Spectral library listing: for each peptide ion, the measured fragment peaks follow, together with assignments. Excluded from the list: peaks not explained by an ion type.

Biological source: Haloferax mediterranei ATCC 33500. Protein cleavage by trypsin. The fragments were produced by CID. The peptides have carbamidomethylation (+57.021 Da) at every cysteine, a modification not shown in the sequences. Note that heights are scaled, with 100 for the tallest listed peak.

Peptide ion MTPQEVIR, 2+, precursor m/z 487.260
(72.080;43) (immonium V)
(74.059;19) (immonium T)
(175.118;22) (y(1))
(205.097;38) (a(2))
(233.094;30) (b(2))
(362.701;29) (y(6)-NH3++)
(371.219;100) (y(6)++)
(387.274;13) (y(3))
(644.385;12) (y(5))
(741.426;46) (y(6))
Probability: 95%

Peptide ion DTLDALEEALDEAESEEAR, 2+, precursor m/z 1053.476
(86.095;29) (immonium L/I)
(175.117;28) (y(1))
(217.080;75) (b(2))
(246.154;86) (y(2))
(300.154;32) (internal LDA)
(312.150;30) (b(3)-H2O)
(504.242;30) (y(4))
(516.232;39) (b(5))
(591.271;100) (y(5))
(629.311;69) (b(6))
(720.318;91) (y(6))
(758.353;39) (b(7))
(791.358;44) (y(7))
(958.430;75) (b(9))
(1035.419;75) (y(9))
(1071.516;29) (b(10))
(1148.504;74) (y(10))
(1219.542;33) (y(11))
(1348.577;54) (y(12))
(1477.622;62) (y(13))
Probability: 99%

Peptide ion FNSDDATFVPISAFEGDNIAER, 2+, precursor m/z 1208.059
(175.117;11) (y(1))
(288.119;4) (internal DAT)
(375.197;11) (y(3))
(464.179;7) (b(4))
(602.326;10) (y(5))
(633.218;9) (b(6)-NH3)
(650.244;6) (b(6))
(709.850;4) (y(13)++)
(733.271;6) (b(7)-H2O)
(734.267;9) (b(7)-NH3)
(751.288;7) (b(7))
(774.370;11) (y(7))
(880.341;12) (b(8)-H2O)
(898.351;15) (b(8))
(903.413;5) (y(8))
(979.412;18) (b(9)-H2O)
(980.404;18) (b(9)-NH3)
(997.422;41) (b(9))
(1050.483;8) (y(9))
(1121.515;7) (y(10))
(1199.042;5) (prec-H2O++)
(1418.686;100) (y(13))
(1517.762;11) (y(14))
(1664.814;5) (y(15))
Probability: 99%

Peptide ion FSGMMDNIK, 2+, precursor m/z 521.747
(84.081;13) (immonium K-NH3)
(120.080;100) (immonium F)
(129.102;16) (y(1)-H2O)
(207.112;40) (a(2))
(217.092;12) (b(2)-H2O)
(235.105;38) (b(2))
(292.127;12) (b(3))
(513.232;15) (prec-NH3++)
(620.301;19) (y(5))
(751.350;11) (y(6))
(808.365;26) (y(7))
(895.407;20) (y(8))
Probability: 90%

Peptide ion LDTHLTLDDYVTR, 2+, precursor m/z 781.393
(86.095;100) (immonium L/I)
(110.070;20) (immonium H)
(229.117;14) (b(2))
(344.143;34) (internal LDD)
(467.227;57) (b(4))
(538.297;31) (y(4))
(580.308;64) (b(5))
(653.333;17) (y(5))
(663.343;13) (b(6)-H2O)
(667.338;32) (y(11)++)
(681.360;23) (b(6))
(768.355;24) (y(6))
(772.390;46) (prec-H2O++)
(881.427;28) (y(7))
(982.480;45) (y(8))
Probability: 99%